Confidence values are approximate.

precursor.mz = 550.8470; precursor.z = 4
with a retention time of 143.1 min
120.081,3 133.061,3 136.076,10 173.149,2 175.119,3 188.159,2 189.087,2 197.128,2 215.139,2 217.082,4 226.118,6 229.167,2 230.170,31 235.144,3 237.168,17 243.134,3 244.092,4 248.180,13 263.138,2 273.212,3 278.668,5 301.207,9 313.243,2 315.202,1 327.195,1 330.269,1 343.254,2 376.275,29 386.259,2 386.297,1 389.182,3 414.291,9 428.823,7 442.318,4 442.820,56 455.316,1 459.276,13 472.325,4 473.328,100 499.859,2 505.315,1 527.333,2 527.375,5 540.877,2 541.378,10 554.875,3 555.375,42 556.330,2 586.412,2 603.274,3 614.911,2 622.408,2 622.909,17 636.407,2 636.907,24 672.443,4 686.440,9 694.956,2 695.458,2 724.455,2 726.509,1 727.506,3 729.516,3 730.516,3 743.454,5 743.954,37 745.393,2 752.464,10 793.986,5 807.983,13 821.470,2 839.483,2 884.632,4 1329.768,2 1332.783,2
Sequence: (+229.16)-AIIK(+229.16)PQYVDQIPK(+229.16)
Estimated confidence: confident, 99%
Formula: C95[13C]12H177N20[15N]3O25; Precursor mass error: -0.5 ppm; Matched intensity: 71%; Source protein: ATP-binding cassette sub-family E member 1 (ABCE1, P61221); Taxon: Homo sapiens; Precursor neutral mass: 2199.359 Da; Stretches of unproven order: P5-Q6
Explained peaks: 136.08 (imm Y), 226.12 (int. PQ), 230.17 (whole tag), 235.14 (int. YV-28), 237.17 (y2^2), 244.09 (int. DQ), 263.14 (int. YV), 273.21 (a1), 301.21 (b1), 376.28 (y1), 386.30 (a2), 389.18 (int. PQY), 414.29 (b2), 442.82 (b4^2), 455.32 (y2-18), 473.33 (y2), 527.38 (b3), 555.38 (b6^2), 586.41 (y3), 603.27 (int. PQYVD), 636.91 (b7^2), 686.44 (b8^2), 743.95 (b9^2), 807.98 (b10^2), 884.63 (b4)

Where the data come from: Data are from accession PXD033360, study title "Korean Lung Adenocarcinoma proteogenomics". The sample under study is from Homo sapiens. Sample details: material: lung tissue; clinical group: never-smoker lung adenocarcinoma without EGFR or ALK alteration; extract: tryptic peptides, high-pH reversed-phase fraction, global proteome; fraction: 24. The protease used was trypsin. Instrument: Q Exactive; fragmentation: HCD.